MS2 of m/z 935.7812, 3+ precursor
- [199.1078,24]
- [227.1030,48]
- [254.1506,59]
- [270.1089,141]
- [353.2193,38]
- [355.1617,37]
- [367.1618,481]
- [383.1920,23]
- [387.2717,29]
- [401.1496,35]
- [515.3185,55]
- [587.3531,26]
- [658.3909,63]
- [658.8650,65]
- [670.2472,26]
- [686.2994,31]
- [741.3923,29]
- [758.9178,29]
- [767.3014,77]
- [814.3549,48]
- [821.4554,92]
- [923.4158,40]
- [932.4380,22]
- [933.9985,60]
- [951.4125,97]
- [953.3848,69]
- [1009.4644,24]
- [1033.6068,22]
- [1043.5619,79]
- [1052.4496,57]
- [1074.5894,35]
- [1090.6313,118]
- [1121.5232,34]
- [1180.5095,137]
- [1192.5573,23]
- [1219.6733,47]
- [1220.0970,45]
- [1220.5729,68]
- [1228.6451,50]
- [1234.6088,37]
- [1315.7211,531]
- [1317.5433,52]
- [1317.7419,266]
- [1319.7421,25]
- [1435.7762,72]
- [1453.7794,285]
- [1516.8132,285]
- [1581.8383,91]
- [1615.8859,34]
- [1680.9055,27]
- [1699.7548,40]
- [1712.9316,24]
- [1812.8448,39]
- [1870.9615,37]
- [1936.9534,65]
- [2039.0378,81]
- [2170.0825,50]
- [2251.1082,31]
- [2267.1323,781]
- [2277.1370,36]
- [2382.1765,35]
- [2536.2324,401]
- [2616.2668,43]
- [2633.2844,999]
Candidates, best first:
  GDPPGDPMGDWVQHPEGVLYAAELVR (confidence 99%)
Modified residues: none
Formula: C125H185N33O39S
Explained intensity: 63%
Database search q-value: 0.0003
Taxon: Streptomyces rimosus
Observed mass: 2804.322 Da
Assigned peaks:
- [199.1078,24] <internal-PE-CO>
- [227.1030,48] <internal-PE>
- [254.1506,59] <unknown>
- [270.1089,141] <b3>
- [353.2193,38] <unknown>
- [355.1617,37] <unknown>
- [367.1618,481] <b4>
- [383.1920,23] <internal-PEGV>
- [387.2717,29] <y3>
- [401.1496,35] <internal-GDPM>
- [515.3185,55] <unknown>
- [587.3531,26] <y5>
- [658.3909,63] <y6>
- [658.8650,65] <y12++>
- [670.2472,26] <unknown>
- [686.2994,31] <internal-PMGDWV>
- [741.3923,29] <unknown>
- [758.9178,29] <unknown>
- [767.3014,77] <b8>
- [814.3549,48] <unknown>
- [821.4554,92] <y7>
- [923.4158,40] <unknown>
- [932.4380,22] <unknown>
- [933.9985,60] <y16++>
- [951.4125,97] <unknown>
- [953.3848,69] <unknown>
- [1009.4644,24] <unknown>
- [1033.6068,22] <y9>
- [1043.5619,79] <unknown>
- [1052.4496,57] <unknown>
- [1074.5894,35] <unknown>
- [1090.6313,118] <y10>
- [1121.5232,34] <unknown>
- [1180.5095,137] <unknown>
- [1192.5573,23] <unknown>
- [1219.6733,47] <y11>
- [1220.0970,45] <y22++>
- [1220.5729,68] <unknown>
- [1228.6451,50] <unknown>
- [1234.6088,37] <unknown>
- [1315.7211,531] <unknown>
- [1317.5433,52] <unknown>
- [1317.7419,266] <unknown>
- [1319.7421,25] <unknown>
- [1435.7762,72] <y13-H2O>
- [1453.7794,285] <y13>
- [1516.8132,285] <unknown>
- [1581.8383,91] <y14>
- [1615.8859,34] <unknown>
- [1680.9055,27] <y15>
- [1699.7548,40] <unknown>
- [1712.9316,24] <unknown>
- [1812.8448,39] <unknown>
- [1870.9615,37] <unknown>
- [1936.9534,65] <unknown>
- [2039.0378,81] <y18>
- [2170.0825,50] <y19>
- [2251.1082,31] <unknown>
- [2267.1323,781] <y20>
- [2277.1370,36] <unknown>
- [2382.1765,35] <y21>
- [2536.2324,401] <y23>
- [2616.2668,43] <y24-NH3>
- [2633.2844,999] <y24>

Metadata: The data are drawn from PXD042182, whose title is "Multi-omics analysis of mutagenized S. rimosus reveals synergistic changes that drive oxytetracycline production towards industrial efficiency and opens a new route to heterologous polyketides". Organism(s): Streptomyces rimosus subsp. rimosus. Experimental condition: material: cells. Protein digestion was performed with trypsin. The instrument used was Q Exactive HF. Fragment peaks have been charge-reduced to 1+ wherever their charge could be determined.